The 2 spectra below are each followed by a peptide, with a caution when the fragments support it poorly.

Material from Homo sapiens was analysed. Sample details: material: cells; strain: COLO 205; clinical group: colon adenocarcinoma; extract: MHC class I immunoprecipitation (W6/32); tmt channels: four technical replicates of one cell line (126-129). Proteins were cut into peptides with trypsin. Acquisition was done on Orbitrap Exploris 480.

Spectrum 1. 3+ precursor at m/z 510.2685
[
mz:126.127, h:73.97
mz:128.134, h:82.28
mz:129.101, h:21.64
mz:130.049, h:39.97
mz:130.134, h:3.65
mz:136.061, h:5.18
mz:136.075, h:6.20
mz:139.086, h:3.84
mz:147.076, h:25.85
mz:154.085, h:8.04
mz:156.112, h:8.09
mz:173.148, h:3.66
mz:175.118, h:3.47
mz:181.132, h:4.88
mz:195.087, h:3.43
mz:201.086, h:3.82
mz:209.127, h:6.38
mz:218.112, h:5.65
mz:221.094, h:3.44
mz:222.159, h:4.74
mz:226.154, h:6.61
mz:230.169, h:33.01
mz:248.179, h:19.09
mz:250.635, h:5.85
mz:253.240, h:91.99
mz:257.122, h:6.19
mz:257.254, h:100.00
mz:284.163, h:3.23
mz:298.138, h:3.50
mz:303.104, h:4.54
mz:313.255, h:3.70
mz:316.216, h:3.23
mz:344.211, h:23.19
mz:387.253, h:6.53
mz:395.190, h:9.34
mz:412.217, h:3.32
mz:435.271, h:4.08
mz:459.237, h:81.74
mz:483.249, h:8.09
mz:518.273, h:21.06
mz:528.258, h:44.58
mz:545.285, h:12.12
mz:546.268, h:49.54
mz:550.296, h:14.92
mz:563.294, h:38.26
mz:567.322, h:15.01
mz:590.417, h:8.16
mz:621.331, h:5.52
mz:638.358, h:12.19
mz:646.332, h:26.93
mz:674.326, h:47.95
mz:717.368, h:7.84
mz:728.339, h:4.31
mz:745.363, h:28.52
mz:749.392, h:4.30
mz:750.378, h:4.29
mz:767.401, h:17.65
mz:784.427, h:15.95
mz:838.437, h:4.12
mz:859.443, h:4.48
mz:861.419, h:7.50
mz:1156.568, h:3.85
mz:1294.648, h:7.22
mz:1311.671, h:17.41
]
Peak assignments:
b7 745.363
y7-NH3 767.401
y7 784.427
b7-NH3 728.339
y1 175.118
Rank 1: DSSQILTPPQLSSR (prob. 60%)

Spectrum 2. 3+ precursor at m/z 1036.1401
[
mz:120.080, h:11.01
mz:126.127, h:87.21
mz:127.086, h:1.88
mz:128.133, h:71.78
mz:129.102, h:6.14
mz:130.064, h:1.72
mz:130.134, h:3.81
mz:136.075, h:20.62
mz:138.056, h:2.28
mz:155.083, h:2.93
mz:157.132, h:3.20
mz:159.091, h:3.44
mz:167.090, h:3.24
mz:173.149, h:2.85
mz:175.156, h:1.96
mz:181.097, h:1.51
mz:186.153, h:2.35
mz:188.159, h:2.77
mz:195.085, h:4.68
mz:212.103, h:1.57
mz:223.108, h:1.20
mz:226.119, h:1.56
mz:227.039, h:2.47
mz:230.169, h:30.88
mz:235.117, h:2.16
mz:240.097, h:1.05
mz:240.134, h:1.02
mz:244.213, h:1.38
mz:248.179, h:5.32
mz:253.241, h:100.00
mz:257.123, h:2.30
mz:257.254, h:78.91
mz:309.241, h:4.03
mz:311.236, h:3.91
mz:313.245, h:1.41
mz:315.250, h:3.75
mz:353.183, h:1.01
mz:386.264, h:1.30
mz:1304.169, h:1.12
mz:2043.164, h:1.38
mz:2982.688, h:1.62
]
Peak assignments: -
Rank 1: not identified